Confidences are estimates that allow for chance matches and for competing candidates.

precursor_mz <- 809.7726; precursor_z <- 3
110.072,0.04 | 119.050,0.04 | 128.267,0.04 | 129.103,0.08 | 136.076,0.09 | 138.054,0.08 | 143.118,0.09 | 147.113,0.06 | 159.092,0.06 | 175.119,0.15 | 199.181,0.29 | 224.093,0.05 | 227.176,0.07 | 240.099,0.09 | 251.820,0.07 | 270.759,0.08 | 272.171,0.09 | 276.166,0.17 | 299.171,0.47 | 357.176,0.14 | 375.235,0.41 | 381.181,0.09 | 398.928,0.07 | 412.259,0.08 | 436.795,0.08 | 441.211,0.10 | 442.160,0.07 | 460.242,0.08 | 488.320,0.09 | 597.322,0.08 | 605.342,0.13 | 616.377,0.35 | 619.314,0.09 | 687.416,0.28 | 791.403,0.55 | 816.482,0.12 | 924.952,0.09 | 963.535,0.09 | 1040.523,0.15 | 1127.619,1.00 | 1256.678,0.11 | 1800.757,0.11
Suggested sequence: GLQLGQTSTATIQPSQQAQIVTR as its M+1 isotope
Estimated confidence: 90%
Mods: none
Calculated monoisotopic mass: 2425.2925 Da
Cleavages seen: 9 of 22
From protein: TOX high mobility group box family member 4 (TOX4, O94842)
Position in protein: 399-421
Species: Homo sapiens
Order taken from the database: G1-Q3, G5-Q13, P14-Q17
Identified fragments: a2 143.118 | y1 175.119 | y2 276.166 | b3 299.171 | y3 375.235 | b4 412.259 | int(QPSQ) 441.211 | y4 488.320 | y5 616.377 | y6 687.416 | y10 1127.619

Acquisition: Organism of origin: Homo sapiens. Digestion of the proteins employed trypsin. Peptides were fragmented with HCD.